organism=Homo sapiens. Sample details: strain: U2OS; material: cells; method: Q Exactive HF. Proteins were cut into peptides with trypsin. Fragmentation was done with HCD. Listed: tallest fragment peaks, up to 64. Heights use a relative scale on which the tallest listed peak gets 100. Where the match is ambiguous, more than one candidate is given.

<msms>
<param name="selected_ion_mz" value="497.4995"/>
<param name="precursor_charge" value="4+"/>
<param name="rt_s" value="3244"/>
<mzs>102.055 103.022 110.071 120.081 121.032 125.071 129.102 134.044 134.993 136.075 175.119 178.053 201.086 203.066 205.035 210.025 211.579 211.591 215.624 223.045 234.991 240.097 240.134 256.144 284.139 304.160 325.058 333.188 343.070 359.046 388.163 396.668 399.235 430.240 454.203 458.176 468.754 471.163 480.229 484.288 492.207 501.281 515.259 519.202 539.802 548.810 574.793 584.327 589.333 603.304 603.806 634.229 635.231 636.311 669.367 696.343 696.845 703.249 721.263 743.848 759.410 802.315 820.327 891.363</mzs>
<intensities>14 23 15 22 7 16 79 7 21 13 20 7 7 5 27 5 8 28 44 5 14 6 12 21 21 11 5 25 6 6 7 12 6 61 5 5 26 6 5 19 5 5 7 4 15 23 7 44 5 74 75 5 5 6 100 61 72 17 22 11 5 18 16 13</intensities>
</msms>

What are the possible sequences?
SDMHYSVAEGLKPAAPSAR
Match confidence: 0.99

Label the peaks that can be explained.
| m/z | ion |
|---|---|
| 102.055 | imm E |
| 110.071 | imm H |
| 136.075 | imm Y |
| 175.119 | y(1) |
| 203.066 | b(2) |
| 215.624 | y(4)++ |
| 240.134 | internal-PAA |
| 333.188 | y(3) |
| 388.163 | internal-HYS |
| 399.235 | y(8)++ |
| 430.240 | y(4) |
| 471.163 | b(4) |
| 484.288 | y(10)++ |
| 501.281 | y(5) |
| 519.202 | internal-MHYS |
| 539.802 | y(11)-H2O++ |
| 548.810 | y(11)++ |
| 584.327 | y(12)++ |
| 634.229 | b(5) |
| 669.367 | y(7) |
| 703.249 | b(6)-H2O |
| 721.263 | b(6) |
| 743.848 | b(14)++ |
| 802.315 | b(7)-H2O |
| 820.327 | b(7) |
| 891.363 | b(8) |

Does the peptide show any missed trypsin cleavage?
The peptide contains none.

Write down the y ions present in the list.
y1, y3, y4, y5, y7, y8, y10, y11 and y12.

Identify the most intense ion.
m/z 669.367 is y(7): the last 7 residues (PAAPSAR), charge 1+.